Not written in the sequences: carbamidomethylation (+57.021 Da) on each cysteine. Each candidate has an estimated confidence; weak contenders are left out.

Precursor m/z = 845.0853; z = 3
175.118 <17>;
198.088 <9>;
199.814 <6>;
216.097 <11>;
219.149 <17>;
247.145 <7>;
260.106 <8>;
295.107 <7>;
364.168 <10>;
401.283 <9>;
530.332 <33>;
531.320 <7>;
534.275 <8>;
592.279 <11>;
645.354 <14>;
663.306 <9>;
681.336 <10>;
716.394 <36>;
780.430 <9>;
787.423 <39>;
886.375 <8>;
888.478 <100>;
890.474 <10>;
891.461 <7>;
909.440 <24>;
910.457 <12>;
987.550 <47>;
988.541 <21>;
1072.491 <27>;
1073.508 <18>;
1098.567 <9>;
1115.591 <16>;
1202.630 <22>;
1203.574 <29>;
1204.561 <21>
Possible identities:
1) FVAPHEVEYMQSQVTAADELIR | confident
PTMs: none; Chemical formula: C112H173N29O36S; Precursor mass error: +0.9 ppm; Matched intensity: 76%; Bond coverage: 15 of 21; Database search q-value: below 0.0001; From protein: Glucose-6-phosphate isomerase (pgi, Q04IA2); Position in protein: 15-36; Species: Streptococcus pneumoniae; Precursor neutral mass: 2532.234 Da
Labelled peaks:
888.478,y8
987.550,y9
787.423,y7
716.394,y6
530.332,y4
1203.574,b10
1072.491,b9
909.440,b8
1202.630,y11
219.149,a2
175.118,y1
1115.591,y10
645.354,y5
216.097,QS internal
681.336,b6
1098.567,y10-NH3
198.088,QS-H2O internal
401.283,y3
534.275,b5-H2O
260.106,MQ internal
247.145,b2

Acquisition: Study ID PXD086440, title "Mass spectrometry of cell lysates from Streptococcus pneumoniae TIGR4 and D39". The study covers Streptococcus pneumoniae TIGR4 and Streptococcus pneumoniae D39. Sample conditions: strain: D39; genotype: wild type; material: cell lysate; extract: size-exclusion fractions 4-5, >10 kDa, SDS-PAGE band. The enzyme used for digestion was trypsin. Instrument used: Q Exactive HF.